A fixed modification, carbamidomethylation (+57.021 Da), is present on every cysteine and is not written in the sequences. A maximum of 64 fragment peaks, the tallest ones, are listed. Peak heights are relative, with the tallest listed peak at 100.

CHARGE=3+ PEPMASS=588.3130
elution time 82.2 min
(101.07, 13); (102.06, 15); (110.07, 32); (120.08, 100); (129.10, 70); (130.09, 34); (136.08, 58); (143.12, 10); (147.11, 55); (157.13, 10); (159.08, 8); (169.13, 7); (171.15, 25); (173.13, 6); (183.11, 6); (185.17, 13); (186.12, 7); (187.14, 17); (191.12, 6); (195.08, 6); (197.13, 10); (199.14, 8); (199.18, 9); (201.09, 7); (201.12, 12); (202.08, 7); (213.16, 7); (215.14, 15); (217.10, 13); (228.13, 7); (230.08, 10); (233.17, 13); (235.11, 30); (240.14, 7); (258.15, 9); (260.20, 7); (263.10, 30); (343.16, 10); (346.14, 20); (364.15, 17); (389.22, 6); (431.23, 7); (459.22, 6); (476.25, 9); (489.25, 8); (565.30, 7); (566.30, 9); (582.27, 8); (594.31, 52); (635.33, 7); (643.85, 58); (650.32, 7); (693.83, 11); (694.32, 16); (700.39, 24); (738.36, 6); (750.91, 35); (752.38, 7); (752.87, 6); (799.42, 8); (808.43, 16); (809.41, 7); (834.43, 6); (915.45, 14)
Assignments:
y1	147.11
y4	389.22
y5	476.25
y12^2	594.31
y13^2	643.85
y14^2	700.39
y15^2	750.91
y16^2	808.43
b2	263.10
b3	364.15
y1-H2O	129.10
y1-NH3	130.09
y2-NH3	258.15
y16-H2O^2	799.42
b3-H2O	346.14
b4-H2O	459.22
a2	235.11
int LS-CO	173.13
int LS-H2O	183.11
int LV-CO	185.17
int TL-CO	187.14
int TL-H2O	197.13
int LS	201.12
int SGG	202.08
int LV	213.16
int TL	215.14
imm(Q)	101.07
imm(E)	102.06
imm(F)	120.08
ID: FDTLVGERGAQLSGGQK
Estimated confidence: confident
PTMs: none | Formula: C75H123N23O26 | Calculated mass: 1761.9010 Da | Precursor error: +9.2 ppm | Share of listed intensity explained: 64% | Measured neutral mass: 1761.917 Da

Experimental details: Derived from Homo sapiens. Recorded for this sample: method: Q Exactive, LC-MS/MS. Enzyme: trypsin. Fragmentation | HCD.